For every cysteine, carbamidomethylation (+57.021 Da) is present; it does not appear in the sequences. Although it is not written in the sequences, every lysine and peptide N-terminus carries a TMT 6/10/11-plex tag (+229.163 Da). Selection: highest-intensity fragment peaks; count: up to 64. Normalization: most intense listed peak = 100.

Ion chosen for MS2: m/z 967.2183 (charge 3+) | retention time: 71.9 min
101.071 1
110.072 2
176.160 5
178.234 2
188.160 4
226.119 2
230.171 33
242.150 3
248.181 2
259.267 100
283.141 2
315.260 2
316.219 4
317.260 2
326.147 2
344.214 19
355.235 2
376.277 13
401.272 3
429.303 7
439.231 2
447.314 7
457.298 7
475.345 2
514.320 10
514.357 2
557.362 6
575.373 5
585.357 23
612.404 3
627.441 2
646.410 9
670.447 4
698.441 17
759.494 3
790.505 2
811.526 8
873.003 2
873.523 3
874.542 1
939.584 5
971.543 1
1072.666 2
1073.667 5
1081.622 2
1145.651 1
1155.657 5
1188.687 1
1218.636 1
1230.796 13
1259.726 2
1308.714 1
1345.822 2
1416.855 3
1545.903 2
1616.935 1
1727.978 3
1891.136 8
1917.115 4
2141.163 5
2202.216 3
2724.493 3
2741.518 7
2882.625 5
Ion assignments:
- immonium Q, 101.07
- tag ion, 230.17
- int(LQ), 242.15
- a1, 316.22
- b1, 344.21
- int(ILQ), 355.24
- y1, 376.28
- a2, 429.30
- y2, 447.31
- b2, 457.30
- b3, 514.32
- y3-H2O, 557.36
- y3, 575.37
- b4, 585.36
- y4, 646.41
- a5, 670.45
- b5, 698.44
- y5, 759.49
- b6, 811.53
- y12²⁺, 873.00
- b7, 939.58
- b9, 1155.66
- y7, 1230.80
- y8, 1345.82
- y9, 1416.86
- y10, 1545.90
- y11, 1616.94
- y12-NH3, 1727.98
- b16, 2141.16
- y16, 2202.22
Assignment: NIGAILQTDQAEADKNIAQAK, probability 99%
Formula: C117[13C]12H218N31[15N]3O40 | Calculated mass: 2898.6383 Da | Share of listed intensity explained: 55% | Bonds covered: 18 of 20 | Protein: Flotillin-like protein FloA (floA, P54466) | Protein positions: 230-250 | Order taken from the database: T8-D9, K15-N16

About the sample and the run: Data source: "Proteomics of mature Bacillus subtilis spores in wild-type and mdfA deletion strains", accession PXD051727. Derived from Bacillus subtilis PY79. The sample: strain: PY79; material: mature spores; extract: high pH reversed-phase peptide fraction; fraction: 5. Cleavage enzyme: trypsin. Instrument for these spectra: Orbitrap Fusion.